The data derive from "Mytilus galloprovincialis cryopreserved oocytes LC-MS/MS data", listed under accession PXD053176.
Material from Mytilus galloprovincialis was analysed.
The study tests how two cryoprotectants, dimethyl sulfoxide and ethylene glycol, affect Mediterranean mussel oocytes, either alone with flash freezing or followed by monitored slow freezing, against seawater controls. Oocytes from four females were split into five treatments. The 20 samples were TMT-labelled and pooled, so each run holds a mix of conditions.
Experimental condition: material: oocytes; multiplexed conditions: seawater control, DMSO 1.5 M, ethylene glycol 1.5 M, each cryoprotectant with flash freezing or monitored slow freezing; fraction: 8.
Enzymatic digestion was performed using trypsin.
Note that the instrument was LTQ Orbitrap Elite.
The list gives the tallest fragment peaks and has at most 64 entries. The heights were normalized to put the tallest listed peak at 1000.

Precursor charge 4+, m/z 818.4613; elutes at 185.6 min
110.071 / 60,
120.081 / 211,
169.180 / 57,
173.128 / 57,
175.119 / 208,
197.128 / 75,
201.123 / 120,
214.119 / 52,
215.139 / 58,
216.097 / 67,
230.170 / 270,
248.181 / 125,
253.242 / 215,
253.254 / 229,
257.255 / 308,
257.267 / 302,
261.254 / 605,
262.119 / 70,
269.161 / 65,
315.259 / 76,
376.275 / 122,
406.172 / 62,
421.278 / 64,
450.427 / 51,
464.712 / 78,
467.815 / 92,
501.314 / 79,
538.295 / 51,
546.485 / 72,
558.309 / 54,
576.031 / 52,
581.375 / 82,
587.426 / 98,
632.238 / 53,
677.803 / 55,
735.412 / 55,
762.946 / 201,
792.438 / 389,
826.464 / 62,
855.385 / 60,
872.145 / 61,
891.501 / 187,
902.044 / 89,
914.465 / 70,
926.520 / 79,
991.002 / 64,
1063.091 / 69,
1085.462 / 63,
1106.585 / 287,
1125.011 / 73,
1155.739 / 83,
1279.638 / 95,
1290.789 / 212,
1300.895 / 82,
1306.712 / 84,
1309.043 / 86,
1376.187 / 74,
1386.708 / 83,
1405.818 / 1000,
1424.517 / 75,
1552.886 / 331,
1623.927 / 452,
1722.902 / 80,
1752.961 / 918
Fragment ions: y1 = 175.119; y4 = 501.314; y6 = 735.412; y7 = 792.438; y8 = 891.501; y10 = 1106.585; y12 = 1306.712; b1 = 587.426; b4(2+) = 467.815; b6(2+) = 581.375; b7 = 1290.789; b8 = 1405.818; b9 = 1552.886; b10 = 1623.927; b11 = 1752.961; b12(2+) = 926.520; internal-TV-CO = 173.128; internal-IT-H2O = 197.128; internal-TV = 201.123; internal-VN = 214.119; internal-IT = 215.139; internal-NT = 216.097; internal-FN = 262.119; internal-GSFN = 406.172; imm. H = 110.071; imm. F = 120.081; cleaved tag = 230.170
Proposed sequence: [+229.1629]-K[+229.1629]LPHNLEDFAEVITVNTVGSFNVIR
Posterior probability: 0.99
Elemental formula: C143[13C]8H242N36[15N]2O42
Calculated mass: 3269.8178 Da
Mass error: -0.5 ppm
Stretches of unproven order: L2-H4, N5-L6, T14-V15, N16-T17, S20-F21, N22-I24